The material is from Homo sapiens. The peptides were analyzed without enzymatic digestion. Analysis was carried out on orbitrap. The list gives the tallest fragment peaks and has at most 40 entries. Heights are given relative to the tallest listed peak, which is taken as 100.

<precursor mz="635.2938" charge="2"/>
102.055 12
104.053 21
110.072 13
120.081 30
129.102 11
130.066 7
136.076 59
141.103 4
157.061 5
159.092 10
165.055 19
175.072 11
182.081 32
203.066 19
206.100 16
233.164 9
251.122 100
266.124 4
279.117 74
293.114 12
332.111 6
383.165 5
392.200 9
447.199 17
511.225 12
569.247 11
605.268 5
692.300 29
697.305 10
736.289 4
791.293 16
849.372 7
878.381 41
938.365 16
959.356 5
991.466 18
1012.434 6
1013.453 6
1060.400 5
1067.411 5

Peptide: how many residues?
Peptide length = 10 residues.

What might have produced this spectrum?
MFIWSSAHQY (prob. 99%)

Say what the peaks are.
imm(M) (104.053), imm(H) (110.072), imm(F) (120.081), imm(Y) (136.076), int(SS-H2O) (157.061), imm(W) (159.092), int(SS) (175.072), y1 (182.081), a2 (251.122), int(HQ) (266.124), b2 (279.117), y2-NH3 (293.114), int(SSAH) (383.165), b3 (392.200), y3 (447.199), y5 (605.268), y6 (692.300), y7 (878.381), y8 (991.466)

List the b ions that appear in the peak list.
b2 and b3.

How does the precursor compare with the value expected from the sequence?
Calculated m/z 635.2897 implies an error of +6.5 ppm.